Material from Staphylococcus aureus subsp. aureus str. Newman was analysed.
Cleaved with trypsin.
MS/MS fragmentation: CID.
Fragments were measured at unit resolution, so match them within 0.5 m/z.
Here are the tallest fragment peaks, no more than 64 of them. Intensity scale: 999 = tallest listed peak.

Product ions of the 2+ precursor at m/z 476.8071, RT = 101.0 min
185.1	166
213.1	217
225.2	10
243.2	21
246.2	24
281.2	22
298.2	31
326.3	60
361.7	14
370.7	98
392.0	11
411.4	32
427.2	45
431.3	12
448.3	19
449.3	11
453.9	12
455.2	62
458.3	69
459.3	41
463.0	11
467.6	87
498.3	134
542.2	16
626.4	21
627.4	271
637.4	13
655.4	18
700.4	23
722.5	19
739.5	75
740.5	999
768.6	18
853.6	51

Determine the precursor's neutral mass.
951.600 Da, calculated as (m/z − 1.00728) × 2.

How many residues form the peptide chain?
8 amino acid residues.

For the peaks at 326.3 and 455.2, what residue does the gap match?
gap=128.9; residue=glutamate (E); residue mass=129.0

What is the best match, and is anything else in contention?
VLLESLLR[Label:13C(6)15N(4)]
Chance of being right: 0.99

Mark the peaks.
- y1, 185.1
- b2, 213.1
- y2-17, 281.2
- b3, 326.3
- y6^2, 370.7
- y3, 411.4
- b4, 455.2
- p-18^2, 467.6
- y4, 498.3
- y5, 627.4
- b6-18, 637.4
- b6, 655.4
- y6-18, 722.5
- y6, 740.5
- y7, 853.6

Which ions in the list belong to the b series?
b2, b3, b4 and b6.

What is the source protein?
Aconitate hydratase A (acnA, P63433), residues 45 to 52.

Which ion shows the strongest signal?
That's y6 at m/z 740.5, in other words the last 6 residues (LESLLR), charge 1+.

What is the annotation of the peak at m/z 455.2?
Assignment for m/z 455.2: b4, i.e. the first 4 residues (VLLE), charge 1+.